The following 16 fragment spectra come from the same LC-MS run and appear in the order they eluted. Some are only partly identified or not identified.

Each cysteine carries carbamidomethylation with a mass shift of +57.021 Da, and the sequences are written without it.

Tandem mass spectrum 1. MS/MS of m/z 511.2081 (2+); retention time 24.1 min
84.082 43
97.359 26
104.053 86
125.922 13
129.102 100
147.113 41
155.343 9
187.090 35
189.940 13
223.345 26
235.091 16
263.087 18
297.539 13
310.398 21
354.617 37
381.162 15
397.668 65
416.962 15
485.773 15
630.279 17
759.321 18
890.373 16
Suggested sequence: MMESHGSDK
How sure: low
Next best: MMESHSGDK - low
Marked peaks, taking the likeliest candidate: 84.082 immonium K-NH3; 104.053 immonium M; 129.102 y1-H2O+; 147.113 y1+; 235.091 a2+; 263.087 b2+; 630.279 y6+; 759.321 y7+; 890.373 y8+

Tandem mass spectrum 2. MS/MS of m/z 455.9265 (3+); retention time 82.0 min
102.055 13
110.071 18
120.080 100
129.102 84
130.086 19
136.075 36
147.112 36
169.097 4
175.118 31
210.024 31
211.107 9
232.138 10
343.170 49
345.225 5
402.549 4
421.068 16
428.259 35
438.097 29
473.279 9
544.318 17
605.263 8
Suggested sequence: KHVVDLEAQLGR selected as M+1
How sure: high
Monoisotopic mass: 1363.7572 Da
Intensity explained: 18%
Source protein: Phage recombinase (PP_3026, Q88IH3)
Location: 395-406
Taxon: Pseudomonas putida
Marked peaks: 102.055 immonium E; 110.071 immonium H; 175.118 y1+; 232.138 y2+; 345.225 y3+; 473.279 y4+; 544.318 y5+

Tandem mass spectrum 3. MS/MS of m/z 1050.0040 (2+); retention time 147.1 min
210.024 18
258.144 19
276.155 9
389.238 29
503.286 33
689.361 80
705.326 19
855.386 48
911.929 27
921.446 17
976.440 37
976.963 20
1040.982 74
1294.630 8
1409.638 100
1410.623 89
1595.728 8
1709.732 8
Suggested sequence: RHEAELNAEPFDWNLEK selected as M+1
How sure: high
Monoisotopic mass: 2096.9916 Da
Intensity explained: 79%
Source protein: Dehydrogenase (PP_1892, Q88LN7)
Location: 108-124
Taxon: Pseudomonas putida
Marked peaks: 258.144 y2-H2O+; 276.155 y2+; 389.238 y3+; 503.286 y4+; 689.361 y5+; 705.326 b12++; 855.386 b14++; 911.929 b15++; 921.446 b8+; 976.440 b16++; 1040.982 precursor-NH3++; 1294.630 b11+; 1409.638 b12+; 1595.728 b13+

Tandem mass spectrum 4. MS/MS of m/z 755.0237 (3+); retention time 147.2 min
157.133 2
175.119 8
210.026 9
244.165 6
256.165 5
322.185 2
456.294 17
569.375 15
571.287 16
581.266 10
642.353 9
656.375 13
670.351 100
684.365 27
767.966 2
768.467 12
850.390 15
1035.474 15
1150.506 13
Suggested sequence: SNHELPASYLDGQDDQAVFR selected as M+1
How sure: high
Monoisotopic mass: 2261.0349 Da
Intensity explained: 21%
Source protein: Membrane fusion protein (MFP) family protein (PP_0803, Q88PP5)
Location: 2-21
Taxon: Pseudomonas putida
Marked peaks: 175.119 y1+; 322.185 y2+; 581.266 b5+; 850.390 y7+; 1035.474 y9+; 1150.506 y10+

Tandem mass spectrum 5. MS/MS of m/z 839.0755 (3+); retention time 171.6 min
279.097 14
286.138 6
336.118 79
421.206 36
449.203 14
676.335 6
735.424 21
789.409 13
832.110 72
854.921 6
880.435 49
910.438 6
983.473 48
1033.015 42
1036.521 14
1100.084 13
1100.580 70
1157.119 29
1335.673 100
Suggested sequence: YDGLVEQMGGKPTTGVGFAMGIER selected as M+2
How sure: high
Monoisotopic mass: 2512.2090 Da
Intensity explained: 68%
Source protein: Histidine--tRNA ligase (hisS, Q88PJ6)
Location: 289-312
Taxon: Pseudomonas putida
Marked peaks: 279.097 b2+; 286.138 int(DGL); 336.118 b3+; 421.206 a4+; 449.203 b4+; 676.335 y6+; 789.409 y16++; 854.921 y17++; 880.435 y8+; 910.438 b18-H2O++; 983.473 y19++; 1033.015 y20++; 1036.521 y10+; 1335.673 y13+

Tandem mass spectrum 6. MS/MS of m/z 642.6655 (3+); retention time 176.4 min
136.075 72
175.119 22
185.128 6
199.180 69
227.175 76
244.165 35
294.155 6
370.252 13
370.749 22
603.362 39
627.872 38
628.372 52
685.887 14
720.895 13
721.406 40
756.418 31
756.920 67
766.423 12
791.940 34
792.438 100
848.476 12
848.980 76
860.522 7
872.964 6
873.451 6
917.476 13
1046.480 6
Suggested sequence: HGVPVIYLDEVCEGLPK selected as M+1
How sure: moderate
Marked peaks: 136.075 immonium Y; 244.165 y2+; 294.155 b3+; 603.362 b6+; 766.423 b7+; 1046.480 y9+

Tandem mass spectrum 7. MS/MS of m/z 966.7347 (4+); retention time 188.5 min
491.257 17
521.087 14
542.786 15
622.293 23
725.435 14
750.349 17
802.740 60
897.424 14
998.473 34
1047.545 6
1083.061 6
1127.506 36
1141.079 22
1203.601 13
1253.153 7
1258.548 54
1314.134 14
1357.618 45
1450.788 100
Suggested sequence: RNDSVGDKVLPISIHGDAAFAGQGVVMETFQMSQTR selected as M+2
How sure: low
Next best: RNDTVGDKVVPISIHGDAAFAGQGVVMETFQMSQTR selected as M+2 - low
Marked peaks, taking the likeliest candidate: 491.257 y4+; 542.786 b10++; 622.293 y5+; 750.349 y6+; 802.740 b24+++; 897.424 y7+; 998.473 y8+; 1127.506 y9+; 1203.601 b24++; 1253.153 b25++; 1258.548 y10+; 1357.618 y11+

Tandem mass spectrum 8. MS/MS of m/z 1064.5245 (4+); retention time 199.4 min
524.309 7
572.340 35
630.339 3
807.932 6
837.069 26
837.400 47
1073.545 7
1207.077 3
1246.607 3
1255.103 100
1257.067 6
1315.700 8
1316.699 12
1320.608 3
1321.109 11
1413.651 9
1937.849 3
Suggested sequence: IIESVYQGAGQLAVNAMPPTQWSYDDSIKDAAFDPEKAK selected as M+1
How sure: low
Marked peaks: 524.309 b5-H2O+; 572.340 y5+; 837.069 y22+++; 837.400 y22+++ isotope; 1073.545 y10-H2O+; 1246.607 y22-NH3++; 1255.103 y22++; 1315.700 y12-NH3+; 1316.699 y12-NH3+ isotope; 1320.608 y23++; 1321.109 y23++ isotope

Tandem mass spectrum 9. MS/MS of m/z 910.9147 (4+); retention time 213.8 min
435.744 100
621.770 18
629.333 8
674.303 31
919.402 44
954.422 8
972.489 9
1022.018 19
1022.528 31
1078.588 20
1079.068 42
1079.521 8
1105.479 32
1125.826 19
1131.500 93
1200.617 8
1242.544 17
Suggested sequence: FVGTCTIGTDHLDLDYFAEAGIHWSSAPGCNAR selected as M+2
How sure: low
Marked peaks: 621.770 y11++; 674.303 y6+; 919.402 y9+; 1105.479 y10+; 1131.500 y31+++; 1242.544 y11+

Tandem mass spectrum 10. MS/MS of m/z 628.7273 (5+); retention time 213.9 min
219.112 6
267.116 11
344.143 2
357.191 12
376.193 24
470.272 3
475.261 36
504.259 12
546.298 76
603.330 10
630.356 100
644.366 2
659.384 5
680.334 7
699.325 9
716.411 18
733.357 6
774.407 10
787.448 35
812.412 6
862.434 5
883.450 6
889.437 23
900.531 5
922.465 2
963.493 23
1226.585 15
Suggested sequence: no peptide assigned

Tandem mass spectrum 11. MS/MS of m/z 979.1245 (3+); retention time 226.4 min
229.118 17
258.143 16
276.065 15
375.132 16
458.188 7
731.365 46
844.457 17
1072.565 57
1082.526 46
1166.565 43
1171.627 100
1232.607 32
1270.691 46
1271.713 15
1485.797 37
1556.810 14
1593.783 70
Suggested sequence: IDVCDPAPSSADIPYWELWKEEWK selected as M+1
How sure: low
Marked peaks: 229.118 b2+; 375.132 int(DVC); 458.188 int(PSSAD); 1082.526 y17++; 1166.565 y19++; 1593.783 y11+

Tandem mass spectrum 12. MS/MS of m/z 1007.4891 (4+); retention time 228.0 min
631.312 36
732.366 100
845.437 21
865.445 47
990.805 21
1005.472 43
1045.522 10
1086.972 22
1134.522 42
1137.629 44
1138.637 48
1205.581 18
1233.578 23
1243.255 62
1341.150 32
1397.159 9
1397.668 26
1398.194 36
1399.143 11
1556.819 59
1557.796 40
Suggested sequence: GAGLDGDAVQYHAVSYEGFAPHQVPLIVECLTDNINR selected as M+1
How sure: very low
Next best: GAGLDGDAVQYHAVSYEGFAPHQ(deam)VPLIVECLTDNINR - very low; GAGLDGDAVQ(deam)YHAVSYEGFAPHQVPLIVECLTDNINR - very low
Marked peaks, taking the likeliest candidate: 631.312 y5+; 732.366 y6+; 845.437 y7+; 1005.472 y8+; 1134.522 y9+; 1233.578 y10+; 1243.255 y33+++; 1397.159 b27++; 1397.668 b27++ isotope; 1556.819 y13+

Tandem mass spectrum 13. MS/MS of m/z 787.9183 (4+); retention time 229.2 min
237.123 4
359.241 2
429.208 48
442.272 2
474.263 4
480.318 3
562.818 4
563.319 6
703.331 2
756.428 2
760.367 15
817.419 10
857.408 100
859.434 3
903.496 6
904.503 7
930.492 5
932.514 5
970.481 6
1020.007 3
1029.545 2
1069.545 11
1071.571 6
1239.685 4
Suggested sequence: EGAQQLGLQLMDSPTPIQPIVIGDSAQALR selected as M+2
How sure: very low
Next best: EGAQQIGLQLMDSPTPIQPIVIGDSAQALR selected as M+2 - very low
Marked peaks, taking the likeliest candidate: 359.241 y3+; 562.818 y11-H2O++; 563.319 y11-NH3++; 817.419 y8+; 930.492 y9+; 1239.685 y12+

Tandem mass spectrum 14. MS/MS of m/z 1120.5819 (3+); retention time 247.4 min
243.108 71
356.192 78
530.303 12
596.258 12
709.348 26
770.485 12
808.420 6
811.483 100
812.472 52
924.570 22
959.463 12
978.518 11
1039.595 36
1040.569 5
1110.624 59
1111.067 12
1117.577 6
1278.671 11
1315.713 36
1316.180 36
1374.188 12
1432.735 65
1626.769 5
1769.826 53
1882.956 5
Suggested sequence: LDKAVGNTLVVTDGVFSMDGDLADLPALANVAR selected as M+2
How sure: low
Next best: LDKAVGN(deam)TLVVTDGVFSMDGDLADLPALANVAR selected as M+1 - very low
Marked peaks, taking the likeliest candidate: 356.192 int(ANVA); 530.303 y5+; 811.483 y8+; 924.570 y9+; 1039.595 y10+; 1110.624 y11+

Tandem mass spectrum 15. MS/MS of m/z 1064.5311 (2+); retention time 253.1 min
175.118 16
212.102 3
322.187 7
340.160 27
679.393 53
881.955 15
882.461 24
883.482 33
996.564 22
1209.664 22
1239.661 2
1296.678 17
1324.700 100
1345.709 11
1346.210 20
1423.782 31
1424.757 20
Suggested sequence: SDYPNQVN(deam)NVLGFPFIFR
How sure: high
Monoisotopic mass: 2127.0425 Da
Intensity explained: 84%
Source protein: NADP-dependent malic enzyme (maeB, Q88CU5)
Location: 309-326
Taxon: Pseudomonas putida
Marked peaks: 175.118 y1+; 212.102 int(PN); 322.187 y2+; 340.160 int(PNQ); 679.393 y5+; 881.955 y15++; 882.461 y15++ isotope; 883.482 y7+; 996.564 y8+; 1209.664 y10+; 1324.700 y11+; 1423.782 y12+

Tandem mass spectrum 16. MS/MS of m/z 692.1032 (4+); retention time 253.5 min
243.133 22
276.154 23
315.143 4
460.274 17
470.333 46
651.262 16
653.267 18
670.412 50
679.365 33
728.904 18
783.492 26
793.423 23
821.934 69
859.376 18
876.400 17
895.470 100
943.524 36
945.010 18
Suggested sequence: NVQGWGYAVFGEVIEGREVVDAIEK selected as M+1
How sure: high
Monoisotopic mass: 2763.3868 Da
Intensity explained: 65%
Source protein: Peptidyl-prolyl cis-trans isomerase (ppiB, Q88IU6)
Location: 116-140
Taxon: Pseudomonas putida
Marked peaks: 243.133 int(IE); 276.154 y2+; 460.274 y4+; 679.365 y12++; 728.904 y13++; 793.423 y14++; 821.934 y15++; 859.376 b8-NH3+; 876.400 b8+; 895.470 y16++; 945.010 y17++

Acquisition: The sample is from Pseudomonas putida KT2440. Recorded for this sample: strain: PaW85 (KT2440 isogenic); material: whole cells; genotype: rluA deletion; medium: M9 glucose + casamino acids; time: mid-log phase. Protein cleavage by trypsin. Mass spectrometer: LTQ Orbitrap XL.